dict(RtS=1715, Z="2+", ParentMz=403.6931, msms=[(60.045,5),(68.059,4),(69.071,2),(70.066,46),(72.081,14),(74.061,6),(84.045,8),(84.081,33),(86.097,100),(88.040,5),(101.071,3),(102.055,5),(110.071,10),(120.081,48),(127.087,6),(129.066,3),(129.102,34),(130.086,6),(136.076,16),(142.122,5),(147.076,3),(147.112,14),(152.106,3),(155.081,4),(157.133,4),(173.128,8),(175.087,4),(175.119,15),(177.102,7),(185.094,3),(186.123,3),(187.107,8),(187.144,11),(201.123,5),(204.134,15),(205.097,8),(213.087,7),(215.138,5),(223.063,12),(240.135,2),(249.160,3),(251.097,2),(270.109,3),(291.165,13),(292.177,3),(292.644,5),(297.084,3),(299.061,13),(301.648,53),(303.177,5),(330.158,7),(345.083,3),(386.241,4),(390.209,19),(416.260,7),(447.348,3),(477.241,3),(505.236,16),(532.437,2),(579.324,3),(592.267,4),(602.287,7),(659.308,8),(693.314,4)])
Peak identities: y1 +R = 175.12 | y4 +GTG = 390.21 | y5 +D = 505.24 | y6 +P = 602.29 | y6++ = 301.65 | y7 +G = 659.31 | y7++ = 330.16 | b2 +FG = 205.10 | y6-H2O++ = 292.64 | a2 = 177.10 | int(GPD) = 270.11 | imm(P) = 70.07 | imm(T) = 74.06 | imm(D) = 88.04 | imm(F) = 120.08
Candidate peptides:
1. FGPDGTGR (prob. 0.99)
Mass error: -0.3 ppm | Bonds covered: 5 of 7 | From protein: A-kinase anchor protein 8 (AKAP8, O43823) | Residues: 296-303 | Neutral mass: 805.372 Da

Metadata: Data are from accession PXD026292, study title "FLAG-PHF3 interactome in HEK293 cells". Organism of origin: Homo sapiens. Experimental condition: strain: HEK293T; material: cells (anti-FLAG immunoprecipitate); time: 48 h after transfection. Proteins were digested with trypsin. Spectra were recorded on Q Exactive using HCD fragmentation.